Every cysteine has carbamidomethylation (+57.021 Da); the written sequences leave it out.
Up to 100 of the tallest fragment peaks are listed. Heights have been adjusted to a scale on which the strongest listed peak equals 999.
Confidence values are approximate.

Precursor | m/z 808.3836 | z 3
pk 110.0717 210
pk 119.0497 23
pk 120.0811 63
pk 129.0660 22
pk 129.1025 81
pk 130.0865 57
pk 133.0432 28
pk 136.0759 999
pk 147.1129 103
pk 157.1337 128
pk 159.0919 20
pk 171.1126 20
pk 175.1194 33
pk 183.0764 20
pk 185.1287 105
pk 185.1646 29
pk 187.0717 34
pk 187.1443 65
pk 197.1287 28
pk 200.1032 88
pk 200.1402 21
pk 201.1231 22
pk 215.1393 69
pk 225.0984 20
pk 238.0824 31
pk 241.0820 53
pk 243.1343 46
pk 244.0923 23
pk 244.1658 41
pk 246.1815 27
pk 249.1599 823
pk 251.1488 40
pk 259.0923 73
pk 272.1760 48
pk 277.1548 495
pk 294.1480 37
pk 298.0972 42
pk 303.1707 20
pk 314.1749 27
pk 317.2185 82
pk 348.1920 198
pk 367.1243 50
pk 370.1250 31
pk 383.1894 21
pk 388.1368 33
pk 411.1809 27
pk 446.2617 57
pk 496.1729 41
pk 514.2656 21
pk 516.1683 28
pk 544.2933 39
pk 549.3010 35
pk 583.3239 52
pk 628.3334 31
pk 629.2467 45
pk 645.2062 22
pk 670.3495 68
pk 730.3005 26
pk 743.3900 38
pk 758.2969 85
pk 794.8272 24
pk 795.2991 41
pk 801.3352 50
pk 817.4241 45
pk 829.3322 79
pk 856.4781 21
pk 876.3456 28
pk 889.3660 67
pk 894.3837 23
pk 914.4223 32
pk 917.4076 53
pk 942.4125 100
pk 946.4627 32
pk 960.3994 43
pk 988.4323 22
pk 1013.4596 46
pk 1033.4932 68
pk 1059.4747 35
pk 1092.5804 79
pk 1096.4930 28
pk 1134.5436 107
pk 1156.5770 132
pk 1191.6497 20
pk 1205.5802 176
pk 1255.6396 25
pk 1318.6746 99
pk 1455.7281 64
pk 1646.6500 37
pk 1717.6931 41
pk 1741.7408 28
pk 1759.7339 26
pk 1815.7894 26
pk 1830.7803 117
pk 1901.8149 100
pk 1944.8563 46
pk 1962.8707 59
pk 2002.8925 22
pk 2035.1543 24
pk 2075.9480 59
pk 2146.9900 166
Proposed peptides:
#1 YLALESMCHLATSEFSHEAVK - high, 99%
Modifications: only the fixed ones | Elemental formula: C106H163N27O34S2 | Theoretical neutral mass: 2422.1297 Da | Error: -0.3 ppm | Matched intensity: 64% | Bonds covered: 16 of 20 | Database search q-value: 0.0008 | Order not fixed by the main ion series: Y1-L2, E5-C8
Peak assignments: [(110.0717, "Imm-H"), (120.0811, "Imm-F"), (129.1025, "y1-H2O"), (130.0865, "y1-NH3"), (133.0432, "Imm-C(cam)"), (136.0759, "Imm-Y"), (147.1129, "y1"), (157.1337, "LA-CO internal"), (171.1126, "AV internal"), (185.1287, "LA internal"), (215.1393, "LE-CO internal"), (225.0984, "SH internal"), (243.1343, "LE internal"), (246.1815, "y2"), (249.1599, "a2"), (251.1488, "HL internal"), (277.1548, "b2"), (298.0972, "CH internal"), (317.2185, "y3"), (348.1920, "b3"), (411.1809, "CHL internal"), (446.2617, "y4"), (516.1683, "SMCH internal"), (583.3239, "y5"), (670.3495, "y6"), (817.4241, "y7"), (946.4627, "y8"), (1033.4932, "y9"), (1134.5436, "y10"), (1205.5802, "y11"), (1318.6746, "y12"), (1455.7281, "y13"), (1944.8563, "y17-H2O"), (1962.8707, "y17"), (2075.9480, "y18"), (2146.9900, "y19")]

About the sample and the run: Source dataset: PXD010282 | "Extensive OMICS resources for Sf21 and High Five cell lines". The study's record names Spodoptera frugiperda and Trichoplusia ni. Conditions of this sample: strain: Sf21; material: cells; extract: tryptic peptides, high pH reversed-phase prefractionated; method: MaxQuant Andromeda peak list, HCD FTMS. Protein cleavage by trypsin. Where isotope peaks gave a fragment's charge, it was converted to its singly charged m/z.